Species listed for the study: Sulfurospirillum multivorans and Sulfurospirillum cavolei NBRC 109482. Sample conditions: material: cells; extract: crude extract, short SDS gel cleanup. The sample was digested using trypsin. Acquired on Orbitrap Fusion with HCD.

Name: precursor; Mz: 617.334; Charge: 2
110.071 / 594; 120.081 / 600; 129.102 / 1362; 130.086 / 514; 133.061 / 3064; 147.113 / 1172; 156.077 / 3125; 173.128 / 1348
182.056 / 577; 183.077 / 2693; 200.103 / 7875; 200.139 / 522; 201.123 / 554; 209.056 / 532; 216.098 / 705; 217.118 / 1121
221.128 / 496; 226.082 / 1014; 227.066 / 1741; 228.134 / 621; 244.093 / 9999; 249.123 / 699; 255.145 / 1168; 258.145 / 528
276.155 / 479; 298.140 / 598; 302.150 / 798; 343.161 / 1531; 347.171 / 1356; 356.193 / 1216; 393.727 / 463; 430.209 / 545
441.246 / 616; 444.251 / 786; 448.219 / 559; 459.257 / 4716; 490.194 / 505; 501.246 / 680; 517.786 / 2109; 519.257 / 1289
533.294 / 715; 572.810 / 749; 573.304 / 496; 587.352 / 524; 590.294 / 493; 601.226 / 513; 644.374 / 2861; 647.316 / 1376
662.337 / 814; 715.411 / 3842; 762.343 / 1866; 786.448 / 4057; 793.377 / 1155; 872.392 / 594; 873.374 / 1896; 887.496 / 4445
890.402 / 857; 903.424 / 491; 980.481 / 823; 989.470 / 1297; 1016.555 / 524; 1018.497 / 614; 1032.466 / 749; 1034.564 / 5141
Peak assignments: 120.081 is imm F, 129.102 is y1-18, 130.086 is y1-17, 147.113 is y1, 183.077 is b2-17, 200.103 is b2, 216.098 is int. SQ, 221.128 is int. FT-28, 249.123 is int. FT, 258.145 is y2-17, 347.171 is b3, 393.727 is y8^2, 430.209 is b4-18, 441.246 is y4-18, 444.251 is y9^2, 448.219 is b4, 459.257 is y4, 501.246 is b5-18, 517.786 is y10^2, 519.257 is b5, 572.810 is y11-18^2, 573.304 is y11-17^2, 587.352 is y5, 590.294 is b6, 644.374 is y6, 647.316 is b7, 715.411 is y7, 786.448 is y8, 887.496 is y9, 1016.555 is y10-18, 1034.564 is y10
Candidate: AQFTAAGKPSQK
Confidence in the match: secure, 99%
Chemical formula: C54H88N16O17
Calculated monoisotopic mass: 1232.6513 Da
Explained intensity: 56%
Stretches of unproven order: A1-Q2, P9-Q11